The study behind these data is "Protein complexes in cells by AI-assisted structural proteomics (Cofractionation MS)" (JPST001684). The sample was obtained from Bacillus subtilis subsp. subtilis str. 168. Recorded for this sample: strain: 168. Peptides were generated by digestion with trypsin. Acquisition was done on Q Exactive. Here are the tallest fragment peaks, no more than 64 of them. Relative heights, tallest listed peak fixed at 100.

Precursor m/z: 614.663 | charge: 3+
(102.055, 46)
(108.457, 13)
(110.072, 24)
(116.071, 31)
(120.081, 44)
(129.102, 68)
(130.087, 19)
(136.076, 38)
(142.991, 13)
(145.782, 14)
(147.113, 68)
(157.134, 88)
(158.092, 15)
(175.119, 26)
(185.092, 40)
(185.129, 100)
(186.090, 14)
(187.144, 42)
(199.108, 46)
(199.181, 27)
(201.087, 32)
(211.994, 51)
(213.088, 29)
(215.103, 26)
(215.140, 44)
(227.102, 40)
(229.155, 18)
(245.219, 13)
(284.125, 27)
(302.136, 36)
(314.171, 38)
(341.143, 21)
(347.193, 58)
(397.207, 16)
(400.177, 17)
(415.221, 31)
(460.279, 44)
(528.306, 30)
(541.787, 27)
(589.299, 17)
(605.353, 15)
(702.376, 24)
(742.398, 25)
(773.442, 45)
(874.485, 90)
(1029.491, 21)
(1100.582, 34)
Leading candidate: LAETLVDPETGE[+14.0157]ILAEK
Assignment confidence: strong
Other contenders: nothing close
Modifications: methylation on E12
Molecular formula: C81H136N18O30
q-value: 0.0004
Protein: DNA-directed RNA polymerase subunit beta (rpoB, P37870)
Residues: 290-306
Taxon: Bacillus subtilis
Precursor neutral mass: 1840.967 Da
Order taken from the database: L1-A2, V6-D7, P8-E9, G11-I13, A15-E16
Peak labels: 147.113: y1 +K, 347.193: y3 +AE, 460.279: y4 +L, 773.442: y7 +GE[+14.0157]I, 874.485: y8 +T, 1100.582: y10 +PE, 185.129: b2 +LA, 314.171: b3 +E, 415.221: b4 +T, 528.306: b5 +L, 742.398: b7 +VD, 129.102: y1-H2O, 130.087: y1-NH3, 541.787: y10-H2O++, 397.207: b4-H2O, 157.134: a2, 185.092: internal DP-CO, 187.144: internal TL-CO, 199.108: internal PE-CO, 201.087: internal AE, 213.088: internal DP, 215.103: internal VD, 215.140: internal TL, 227.102: internal PE, 284.125: internal AET-H2O, 302.136: internal AET, 102.055: imm. E